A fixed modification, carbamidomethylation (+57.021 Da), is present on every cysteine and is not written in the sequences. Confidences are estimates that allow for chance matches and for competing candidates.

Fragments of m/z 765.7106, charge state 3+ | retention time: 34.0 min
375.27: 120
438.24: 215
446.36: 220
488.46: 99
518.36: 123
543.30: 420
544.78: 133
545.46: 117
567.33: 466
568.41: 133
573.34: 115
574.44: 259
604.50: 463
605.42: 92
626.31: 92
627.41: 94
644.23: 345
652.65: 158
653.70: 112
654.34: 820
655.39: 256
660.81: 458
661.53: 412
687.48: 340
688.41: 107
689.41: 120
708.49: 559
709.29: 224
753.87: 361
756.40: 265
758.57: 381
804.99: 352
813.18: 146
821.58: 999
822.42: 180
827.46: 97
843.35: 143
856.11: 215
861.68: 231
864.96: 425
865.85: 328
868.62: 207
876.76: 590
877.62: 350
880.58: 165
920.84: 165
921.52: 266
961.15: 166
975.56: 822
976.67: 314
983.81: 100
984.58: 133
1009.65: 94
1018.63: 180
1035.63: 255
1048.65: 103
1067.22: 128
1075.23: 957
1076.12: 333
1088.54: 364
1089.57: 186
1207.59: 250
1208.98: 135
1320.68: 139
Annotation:
438.24	y3 +QYK
567.33	y4 +E
654.34	y5 +S
880.58	y7 +LL
1009.65	y8 +E
1018.63	y18^2+
573.34	b5
708.49	b13^2+
821.58	b15^2+ +LL
864.96	b16^2+ +S
1075.23	b19^2+ +EQY
856.11	b16-18^2+
984.58	b18-18^2+
626.31	y10^2+ or b6-18
644.23	b6 or b12^2+
568.41	y4 isotope
655.39	y5 isotope
Best match: QMAELAGSQQELELLSEQYK, 90%
Theoretical neutral mass: 2294.1100 Da
Explained intensity: 35%
Measured neutral mass: 2294.110 Da

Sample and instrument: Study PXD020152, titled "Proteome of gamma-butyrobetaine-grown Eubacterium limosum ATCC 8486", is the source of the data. The material is from Eubacterium limosum. Recorded for this sample: strain: ATCC 8486; genome: CP019962.1; material: cells; treatment: gamma-butyrobetaine as growth substrate; dose: 50 mM; medium: defined anaerobic low salt medium. Proteolytic enzyme: trypsin. Run on Orbitrap Fusion. Fragments were measured at unit resolution, so match them within 0.5 m/z.